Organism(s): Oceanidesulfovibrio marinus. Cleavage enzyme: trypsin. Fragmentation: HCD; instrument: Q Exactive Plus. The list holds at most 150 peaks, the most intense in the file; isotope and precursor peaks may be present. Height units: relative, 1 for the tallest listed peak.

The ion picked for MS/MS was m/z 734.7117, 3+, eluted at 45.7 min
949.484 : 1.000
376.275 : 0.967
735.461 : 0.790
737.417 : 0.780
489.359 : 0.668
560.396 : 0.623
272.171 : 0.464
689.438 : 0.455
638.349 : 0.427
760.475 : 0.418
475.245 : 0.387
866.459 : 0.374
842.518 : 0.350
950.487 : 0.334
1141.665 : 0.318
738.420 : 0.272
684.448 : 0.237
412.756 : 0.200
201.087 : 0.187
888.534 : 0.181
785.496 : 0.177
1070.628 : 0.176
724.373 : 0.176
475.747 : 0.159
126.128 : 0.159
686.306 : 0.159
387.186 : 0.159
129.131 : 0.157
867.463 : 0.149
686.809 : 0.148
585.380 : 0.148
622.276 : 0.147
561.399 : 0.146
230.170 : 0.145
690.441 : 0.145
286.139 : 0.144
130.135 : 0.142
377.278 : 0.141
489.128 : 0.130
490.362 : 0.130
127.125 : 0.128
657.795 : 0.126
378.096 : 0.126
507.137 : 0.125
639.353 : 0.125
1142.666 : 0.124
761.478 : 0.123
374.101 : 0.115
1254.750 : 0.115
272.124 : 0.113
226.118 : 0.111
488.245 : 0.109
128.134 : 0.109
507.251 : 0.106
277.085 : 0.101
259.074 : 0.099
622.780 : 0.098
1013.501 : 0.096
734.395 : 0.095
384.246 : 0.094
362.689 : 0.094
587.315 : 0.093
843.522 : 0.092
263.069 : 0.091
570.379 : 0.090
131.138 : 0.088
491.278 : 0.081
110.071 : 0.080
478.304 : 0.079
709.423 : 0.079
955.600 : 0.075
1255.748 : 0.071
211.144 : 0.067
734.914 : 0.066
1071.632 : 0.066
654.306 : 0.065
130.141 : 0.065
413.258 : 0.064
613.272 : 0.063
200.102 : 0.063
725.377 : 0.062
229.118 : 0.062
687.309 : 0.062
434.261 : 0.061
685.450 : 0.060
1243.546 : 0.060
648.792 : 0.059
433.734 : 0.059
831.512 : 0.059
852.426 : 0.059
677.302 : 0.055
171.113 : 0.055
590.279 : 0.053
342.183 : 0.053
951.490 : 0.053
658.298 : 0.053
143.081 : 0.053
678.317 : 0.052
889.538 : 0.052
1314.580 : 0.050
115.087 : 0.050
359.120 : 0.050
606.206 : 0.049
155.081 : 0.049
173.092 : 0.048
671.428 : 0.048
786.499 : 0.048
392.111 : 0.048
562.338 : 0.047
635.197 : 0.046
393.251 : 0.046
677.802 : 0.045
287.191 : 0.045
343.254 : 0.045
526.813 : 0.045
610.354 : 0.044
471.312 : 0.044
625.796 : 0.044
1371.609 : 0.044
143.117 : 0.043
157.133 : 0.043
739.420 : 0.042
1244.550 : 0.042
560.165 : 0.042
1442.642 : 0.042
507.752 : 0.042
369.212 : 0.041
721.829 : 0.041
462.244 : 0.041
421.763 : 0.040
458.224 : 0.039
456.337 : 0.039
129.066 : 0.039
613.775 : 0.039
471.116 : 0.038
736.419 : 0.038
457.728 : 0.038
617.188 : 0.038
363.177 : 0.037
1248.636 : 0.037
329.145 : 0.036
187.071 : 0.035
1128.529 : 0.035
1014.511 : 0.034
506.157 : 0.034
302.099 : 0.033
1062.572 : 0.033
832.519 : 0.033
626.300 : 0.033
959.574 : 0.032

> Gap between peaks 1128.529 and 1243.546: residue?
gap=115.017; residue=aspartate (D); residue mass=115.027

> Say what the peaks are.
- 376.275: y1 +K(tmt)
- 489.359: y2 +I
- 560.396: y3 +A
- 689.438: y4 +E
- 760.475: y5 +A
- 831.512: y6 +A
- 888.534: y7 +G
- 959.574: y8 +A
- 287.191: b1 +(tmt)-G
- 434.261: b2 +F
- 491.278: b3 +G
- 638.349: b4 +F
- 737.417: b5 +V
- 866.459: b6 +E
- 1013.501: b7 +M(ox)
- 1128.529: b8 +D
- 1243.546: b9 +D
- 1314.580: b10 +A
- 1371.609: b11 +G
- 1442.642: b12 +A
- 671.428: y4-18
- 610.354: a4
- 709.423: a5
- 200.102: internal-AGA
- 272.124: internal-AAE
- 302.099: internal-DDA
- 329.145: internal-GAAE
- 359.120: internal-DDAG
- 374.101: internal-EM(ox)D-18
- 378.096: internal-M(ox)DD
- 392.111: internal-EM(ox)D
- 507.137: internal-EM(ox)DD
- 230.170: cleaved tag
- 126.128: tag reporter
- 127.125: tag reporter
- 128.134: tag reporter
- 129.131: tag reporter
- 130.135: tag reporter
- 130.141: tag reporter
- 131.138: tag reporter
- 377.278: y1 iso1
- 490.362: y2 iso1
- 561.399: y3 iso1
- 639.353: b4 iso1
- 690.441: y4 iso1
- 738.420: b5 iso1
- 739.420: b5 iso2
- 761.478: y5 iso1
- 832.519: y6 iso1
- 867.463: b6 iso1
- 889.538: y7 iso1
- 1014.511: b7 iso1
- 1244.550: b9 iso1

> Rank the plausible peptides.
(tmt)-GFGFVEM(ox)DDAGAAEAIK(tmt) [0.99]
Probable co-eluting peptide: (tmt)-LLEVTGIDAIPQHVSEPR (3+, m/z 735.08): y2 272.171, b2 456.337, y4 488.245, b3 585.380, y5 587.315, b4 684.448, y6 724.373, b5 785.496, b6 842.518, y7 852.426, y8 949.484, b7 955.600, y9 1062.572, b8 1070.628, b9 1141.665, y11 1248.636, b10 1254.750